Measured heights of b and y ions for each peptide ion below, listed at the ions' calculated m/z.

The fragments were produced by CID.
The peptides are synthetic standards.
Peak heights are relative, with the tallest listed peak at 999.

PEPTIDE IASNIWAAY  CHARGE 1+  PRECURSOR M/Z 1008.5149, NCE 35
386.20: 130 = b_4
499.29: 190 = b_5
510.23: 90 = y_4
623.32: 30 = y_5
685.37: 130 = b_6
737.36: 10 = y_6
756.40: 330 = b_7
824.39: 20 = y_7
827.44: 999 = b_8

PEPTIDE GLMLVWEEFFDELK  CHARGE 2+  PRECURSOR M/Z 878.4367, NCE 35
260.20: 20 = y_2
302.15: 70 = b_3
389.24: 70 = y_3
415.24: 110 = b_4
504.27: 300 = y_4
514.31: 320 = b_5
528.75: 40 = y_8^2
651.33: 240 = y_5
671.32: 30 = y_10^2
700.39: 250 = b_6
727.86: 110 = y_11^2
793.38: 120 = y_12^2
798.40: 220 = y_6
829.43: 220 = b_7
927.45: 350 = y_7
958.47: 180 = b_8
1056.49: 390 = y_8
1105.54: 190 = b_9
1242.57: 999 = y_9
1252.61: 260 = b_10
1341.64: 160 = y_10
1367.63: 70 = b_11
1454.72: 40 = y_11
1496.68: 100 = b_12
1609.76: 230 = b_13

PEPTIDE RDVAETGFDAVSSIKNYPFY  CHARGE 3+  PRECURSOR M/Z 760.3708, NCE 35
426.20: 190 = y_3
531.75: 50 = b_10^2
559.78: 20 = y_9^2
571.28: 10 = b_5
581.28: 70 = b_11^2
589.27: 30 = y_4
609.31: 30 = y_10^2
624.80: 40 = b_12^2
644.83: 10 = y_11^2
668.31: 10 = b_13^2
672.33: 10 = b_6
702.35: 20 = y_12^2
703.31: 30 = y_5
724.85: 40 = b_14^2
729.35: 30 = b_7
788.90: 30 = b_15^2
831.40: 120 = y_6
845.92: 110 = b_16^2
876.42: 20 = b_8
919.44: 20 = y_16^2
927.46: 999 = b_17^2
944.49: 40 = y_7
954.95: 60 = y_17^2
991.45: 10 = b_9
1031.52: 40 = y_8
1049.52: 230 = b_19^2
1062.00: 20 = y_19^2
1062.49: 30 = b_10
1118.55: 50 = y_9
1161.55: 20 = b_11

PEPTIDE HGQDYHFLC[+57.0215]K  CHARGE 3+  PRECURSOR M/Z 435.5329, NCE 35
147.11: 30 = y_1
195.09: 150 = b_2
284.15: 150 = y_4^2
301.12: 549 = b_5^2
307.14: 100 = y_2
323.15: 60 = b_3
352.68: 500 = y_5^2
369.65: 220 = b_6^2
420.23: 270 = y_3
438.17: 10 = b_4
443.19: 80 = b_7^2
491.73: 10 = y_7^2
499.73: 100 = b_8^2
555.76: 20 = y_8^2
567.30: 999 = y_4
579.74: 130 = b_9^2
584.27: 200 = y_9^2
601.24: 210 = b_5
704.35: 70 = y_5
738.30: 30 = b_6

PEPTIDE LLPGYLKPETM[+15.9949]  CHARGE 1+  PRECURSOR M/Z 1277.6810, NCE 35
493.20: 70 = y_4
544.31: 160 = b_5
621.29: 150 = y_5
657.40: 350 = b_6
734.38: 60 = y_6
785.49: 240 = b_7
882.54: 30 = b_8
897.44: 20 = y_7
954.46: 20 = y_8
1011.59: 120 = b_9
1051.51: 999 = y_9
1112.64: 250 = b_10
1164.60: 10 = y_10